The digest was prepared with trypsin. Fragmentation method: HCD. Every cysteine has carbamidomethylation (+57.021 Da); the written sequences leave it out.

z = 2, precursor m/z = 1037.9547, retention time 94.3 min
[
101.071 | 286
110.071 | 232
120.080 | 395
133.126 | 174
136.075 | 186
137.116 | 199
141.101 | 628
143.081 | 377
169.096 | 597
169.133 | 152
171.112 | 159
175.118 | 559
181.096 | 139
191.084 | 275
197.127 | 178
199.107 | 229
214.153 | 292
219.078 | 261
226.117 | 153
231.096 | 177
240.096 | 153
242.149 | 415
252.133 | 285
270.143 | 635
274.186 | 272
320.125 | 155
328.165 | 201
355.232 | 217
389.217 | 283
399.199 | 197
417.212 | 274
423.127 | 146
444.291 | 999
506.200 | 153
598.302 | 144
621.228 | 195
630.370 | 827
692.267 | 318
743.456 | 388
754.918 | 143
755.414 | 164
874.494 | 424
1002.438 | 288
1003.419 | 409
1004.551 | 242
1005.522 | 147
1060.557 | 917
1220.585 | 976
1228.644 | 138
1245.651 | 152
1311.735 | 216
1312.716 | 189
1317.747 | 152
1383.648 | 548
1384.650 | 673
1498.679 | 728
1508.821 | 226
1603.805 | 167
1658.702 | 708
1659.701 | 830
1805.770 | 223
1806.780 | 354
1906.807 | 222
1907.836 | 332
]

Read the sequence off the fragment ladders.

With a charge of 2+, the precursor at m/z 1037.9547 amounts to 2073.895 Da as a neutral molecule.

Starting from water plus a proton (19.018), the y series reads from the C-terminus:
y1 175.118: +156.100 = R
y2 274.186: +99.068 = V
y4 444.291: +170.105 = a gap (could be A + V, or G + L/I, in either order)
y5 630.370: +186.079 = W
y6 743.456: +113.086 = L/I
y7 874.494: +131.038 = M
y? 1060.557: +186.063 = a gap (could be W, or A + D, or E + G, in either order)
y? 1220.585: +160.028 = C(+57.02)
y? 1383.648: +163.063 = Y
y? 1498.679: +115.031 = D
y? 1658.702: +160.023 = C(+57.02)
y? 1805.770: +147.068 = F
y? 1906.807: +101.037 = T
End of the y ladder to MH+: 168.10 = a gap (could be A + P, in either order)

Reading the b ions from the N-terminus, with a proton (1.007) as the start:
b2 169.096: +168.089 = a gap (could be A + P, in either order)
b3 270.143: +101.047 = T
b4 417.212: +147.069 = F
b6 692.267: +275.055 = a gap (could be C(+57.02) + D, in either order)

That gives [gap 168.089]TFCDYC[gap 186.063]MLW[gap 170.105]VR; these steps do not settle the rest. Leu and Ile weigh the same, so both are written L.

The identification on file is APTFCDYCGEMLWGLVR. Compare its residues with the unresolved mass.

168.089 = AP (calculated 168.090)
186.063 = GE (calculated 186.064)
170.105 = GL (calculated 170.106)
The peptide's calculated mass is 2073.911 Da.

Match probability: 99%
Peak annotations: 444.291 is y4, 1220.585 is y10, 1060.557 is y9, 1659.701 is y13 13C, 630.370 is y5, 1498.679 is y12, 1658.702 is y13, 1384.650 is y11 13C, 270.143 is b3, 141.101 is a2, 169.096 is b2, 175.118 is y1, 1383.648 is y11, 874.494 is y7, 242.149 is a3, 120.080 is Imm-F, 743.456 is y6, 1806.780 is y14 13C, 692.267 is b6, 1002.438 is y16^2+, 252.133 is b3-H2O, 389.217 is a4, 417.212 is b4, 274.186 is y2, 199.107 is internal PT, 1805.770 is y14, 1906.807 is y15, 399.199 is b4-H2O, 621.228 is internal PTFCD, 136.075 is Imm-Y, 171.112 is internal GL, 506.200 is internal PTFC, 181.096 is internal PT-H2O